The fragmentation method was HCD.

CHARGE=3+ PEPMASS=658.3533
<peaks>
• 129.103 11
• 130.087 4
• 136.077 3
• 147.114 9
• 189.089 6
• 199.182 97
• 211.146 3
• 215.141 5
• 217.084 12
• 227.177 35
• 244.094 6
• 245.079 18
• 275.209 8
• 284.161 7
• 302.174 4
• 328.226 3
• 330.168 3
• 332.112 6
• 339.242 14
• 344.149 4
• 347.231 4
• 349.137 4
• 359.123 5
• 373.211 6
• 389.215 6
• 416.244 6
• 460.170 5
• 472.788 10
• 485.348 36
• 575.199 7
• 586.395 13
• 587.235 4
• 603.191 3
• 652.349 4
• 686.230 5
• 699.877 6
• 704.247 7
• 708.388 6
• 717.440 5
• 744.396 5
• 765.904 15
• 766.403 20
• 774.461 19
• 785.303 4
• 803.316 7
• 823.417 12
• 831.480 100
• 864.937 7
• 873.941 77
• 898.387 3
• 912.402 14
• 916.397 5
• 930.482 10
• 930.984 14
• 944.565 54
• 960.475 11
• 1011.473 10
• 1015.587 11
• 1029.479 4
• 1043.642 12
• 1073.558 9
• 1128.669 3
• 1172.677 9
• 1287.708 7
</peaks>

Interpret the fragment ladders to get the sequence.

Precursor at m/z 658.3533 and 3+, hence neutral mass 1972.038 Da.

Stepping through the y ions from the C-terminus, beginning from water plus a proton (19.018):
y1 147.114: +128.096 = K
y2 275.209: +128.095 = K
y4 485.348: +210.139 = a gap (could be L/I + P, in either order)
y5 586.395: +101.047 = T
y6 717.440: +131.045 = M
y7 774.461: +57.021 = G
y8 831.480: +57.019 = G
y9 944.565: +113.085 = L/I
y10 1043.642: +99.077 = V
y11 1172.677: +129.035 = E
y12 1287.708: +115.031 = D
MH+ exceeds the last y ion by 685.34, corresponding to residues left unassigned

With a proton (1.007) as the starting point, the b ladder from the N-terminus reads:
b2 227.177: +226.170 = possibly L/I + L/I
b3 328.226: +101.049 = T
b? 1029.479: +701.253 = residues left unassigned

The complement of y 1287.708 lies 358.12 from b 328.226: residues left unassigned

Result: [226.170]T[358.12]DEVLGGMT[210.139]KK, incomplete where a mass is shown. I and L are not distinguished.

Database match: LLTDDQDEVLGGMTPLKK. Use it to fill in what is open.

226.170 = LL (calculated 226.168)
358.12 = DDQ (calculated 358.112)
210.139 = PL (calculated 210.137)
Peptide mass: 1972.019 Da (calculated).

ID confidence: near certain, 99%
Peak annotations: 129.103 = y1-H2O, 130.087 = y1-NH3, 147.114 = y1, 189.089 = internal TD-CO, 199.182 = a2, 211.146 = internal PL, 215.141 = internal LT, 217.084 = internal TD, 227.177 = b2, 244.094 = internal DQ, 245.079 = internal DE, 275.209 = y2, 328.226 = b3, 330.168 = internal LTD, 332.112 = internal TDD, 339.242 = internal PLK, 344.149 = internal DEV, 359.123 = internal DDQ, 416.244 = y8++, 460.170 = internal TDDQ, 472.788 = y9++, 485.348 = y4, 586.395 = y5, 652.349 = precursor-H2O+++, 699.877 = y13-NH3++, 708.388 = y13++, 717.440 = y6, 765.904 = y14++, 766.403 = y14++ iso1, 774.461 = y7, 823.417 = y15++, 831.480 = y8, 864.937 = y16-H2O++, 873.941 = y16++, 912.402 = b8-H2O, 930.482 = y17++, 930.984 = y17++ iso1, 944.565 = y9, 1011.473 = b9-H2O, 1029.479 = b9, 1043.642 = y10, 1172.677 = y11, 1287.708 = y12